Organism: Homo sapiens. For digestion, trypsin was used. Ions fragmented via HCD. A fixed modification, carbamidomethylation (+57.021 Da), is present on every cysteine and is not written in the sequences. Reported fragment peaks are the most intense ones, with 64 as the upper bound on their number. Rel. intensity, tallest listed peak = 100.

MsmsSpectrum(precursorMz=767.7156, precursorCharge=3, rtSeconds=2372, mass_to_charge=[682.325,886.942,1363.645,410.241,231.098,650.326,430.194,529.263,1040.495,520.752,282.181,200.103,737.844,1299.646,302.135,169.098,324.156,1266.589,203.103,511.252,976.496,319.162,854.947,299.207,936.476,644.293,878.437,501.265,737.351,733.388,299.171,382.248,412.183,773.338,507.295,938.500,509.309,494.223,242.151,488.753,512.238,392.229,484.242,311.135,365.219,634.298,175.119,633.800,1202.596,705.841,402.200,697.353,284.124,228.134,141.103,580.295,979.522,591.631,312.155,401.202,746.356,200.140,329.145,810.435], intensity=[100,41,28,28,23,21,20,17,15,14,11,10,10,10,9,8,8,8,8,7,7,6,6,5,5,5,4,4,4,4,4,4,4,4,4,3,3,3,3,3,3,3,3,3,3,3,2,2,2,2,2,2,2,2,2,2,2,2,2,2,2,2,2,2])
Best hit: TEAQVPALQPPEPGLEGAM(ox)GHR
Posterior probability: 0.99
Mods: oxidation on M19
Molecular formula: C98H157N29O33S
Monoisotopic mass: 2300.1219 Da
Mass error: +1.3 ppm
Order taken from the database: T1-E2, P6-A7, P11-E12, P13-L15, G17-H21
What each peak is:
- int(PA-CO), 141.10
- int(PA), 169.10
- y1, 175.12
- int(AQ), 200.10
- int(QV-CO), 200.14
- a2, 203.10
- int(QV), 228.13
- b2, 231.10
- int(LQ), 242.15
- int(PAL), 282.18
- b3-H2O, 284.12
- int(AQV), 299.17
- b3, 302.14
- int(EAQ-H2O), 311.14
- int(PPE), 324.16
- int(EAQ), 329.15
- a4, 402.20
- int(PALQ), 410.24
- b4-H2O, 412.18
- b4, 430.19
- y10-CH4SO(2+), 488.75
- a5, 501.27
- int(PALQP), 507.30
- b5-H2O, 511.25
- b5-NH3, 512.24
- y10(2+), 520.75
- b5, 529.26
- y6-CH4SO, 580.30
- y12(2+), 633.80
- y12(2+)+i, 634.30
- y6, 644.29
- y13-CH4SO(2+), 650.33
- y13(2+), 682.33
- b7, 697.35
- y14-H2O(2+), 737.35
- y14-NH3(2+), 737.84
- y14(2+), 746.36
- y7, 773.34
- b8, 810.44
- y17-CH4SO(2+), 854.95
- y17-NH3(2+), 878.44
- y17(2+), 886.94
- y18(2+), 936.48
- b9, 938.50
- y10-CH4SO, 976.50
- y10, 1040.50
- y12-CH4SO, 1202.60
- y12, 1266.59
- y13-CH4SO, 1299.65
- y13, 1363.65